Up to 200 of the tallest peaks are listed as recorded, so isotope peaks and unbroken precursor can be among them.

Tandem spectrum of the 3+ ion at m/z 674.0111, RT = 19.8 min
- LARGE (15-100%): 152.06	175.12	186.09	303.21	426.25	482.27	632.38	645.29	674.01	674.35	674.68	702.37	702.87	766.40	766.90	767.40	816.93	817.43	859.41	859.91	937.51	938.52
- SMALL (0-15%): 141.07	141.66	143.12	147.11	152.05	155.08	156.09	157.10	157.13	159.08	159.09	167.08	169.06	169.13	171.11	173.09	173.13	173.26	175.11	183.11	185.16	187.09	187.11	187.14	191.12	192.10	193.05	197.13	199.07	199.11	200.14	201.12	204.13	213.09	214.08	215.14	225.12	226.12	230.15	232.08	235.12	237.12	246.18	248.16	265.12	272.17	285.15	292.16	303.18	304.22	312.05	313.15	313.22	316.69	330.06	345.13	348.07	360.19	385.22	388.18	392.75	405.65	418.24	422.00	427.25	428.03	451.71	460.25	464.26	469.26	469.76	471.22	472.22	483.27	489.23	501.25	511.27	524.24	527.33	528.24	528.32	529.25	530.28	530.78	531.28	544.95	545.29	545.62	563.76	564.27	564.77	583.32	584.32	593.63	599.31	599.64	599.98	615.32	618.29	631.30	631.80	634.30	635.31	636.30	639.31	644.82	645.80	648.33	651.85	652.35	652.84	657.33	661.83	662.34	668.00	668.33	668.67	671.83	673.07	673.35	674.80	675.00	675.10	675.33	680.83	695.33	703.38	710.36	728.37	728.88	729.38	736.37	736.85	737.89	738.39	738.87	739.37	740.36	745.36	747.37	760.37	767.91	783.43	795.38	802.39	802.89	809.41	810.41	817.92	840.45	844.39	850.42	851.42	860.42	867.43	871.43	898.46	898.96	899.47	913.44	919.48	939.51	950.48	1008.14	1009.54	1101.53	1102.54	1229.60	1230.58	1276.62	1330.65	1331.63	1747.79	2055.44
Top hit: [Gln->pyro-Glu]-QLYTGATHRDYVTLDKR (firm)
Elemental formula: C89H138N26O28; Share of listed intensity explained: 51%; Cleavages seen: 15 of 16; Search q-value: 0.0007; Source protein: Citrate synthase (CCNA_01983, A0A0H3C985); Residues the ladder does not order: Q1-L2
Peak identities: internal TG-H2O = 141.07, internal AT-H2O = 155.08, internal TG = 159.08, internal AT = 173.09, internal VT-CO = 173.13, y1 = 175.12, internal VT-H2O = 183.11, internal TL-CO = 187.14, a2 = 197.13, internal VT = 201.12, internal TL = 215.14, b2 = 225.12, internal YT-CO = 237.12, internal YT = 265.12, y2 = 303.21, y2 iso1 = 304.22, y5++ = 316.69, a3 = 360.19, b3 = 388.18, y3 = 418.24, b4-H2O = 471.22, b4 = 489.23, b5-H2O = 528.24, b5-H2O iso1 = 529.25, y14+++ = 544.95, y14+++ iso1 = 545.29, y14+++ iso2 = 545.62, b10++ = 563.76, y9++ = 583.32, y15+++ = 599.31, y15+++ iso1 = 599.64, y15+++ iso2 = 599.98, y5 = 632.38, b11++ = 645.29, y10++ = 651.85, y10++ iso1 = 652.35, y10++ iso2 = 652.84, parent-H2O+++ = 668.00, parent-NH3+++ = 668.33, parent-NH3+++ iso1 = 668.67, parent+++ = 674.01, parent+++ iso1 = 674.35, parent+++ iso2 = 674.68, y11++ = 702.37, y11++ iso1 = 702.87, y11++ iso2 = 703.38, b13-NH3++ = 736.85, y12++ = 737.89, y12++ iso1 = 738.39, b13++ = 745.36, y13++ = 766.40, y13++ iso1 = 766.90, y13++ iso2 = 767.40, y13++ iso3 = 767.91, y14++ = 816.93, y14++ iso1 = 817.43, b15++ = 859.41, b15++ iso1 = 859.91, y15++ = 898.46, y15++ iso1 = 898.96, y15++ iso2 = 899.47, y8 = 1009.54

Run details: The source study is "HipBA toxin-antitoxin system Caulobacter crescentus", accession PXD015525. The sample under study is from Caulobacter vibrioides NA1000. Experimental condition: strain: NA1000; material: cells; genotype: wild type; time: exponential phase; medium: PYE; extract: SCX fraction, IMAC phosphopeptide enrichment. Digestion enzyme: trypsin. Tandem mass spectra were obtained on Q Exactive by means of HCD fragmentation.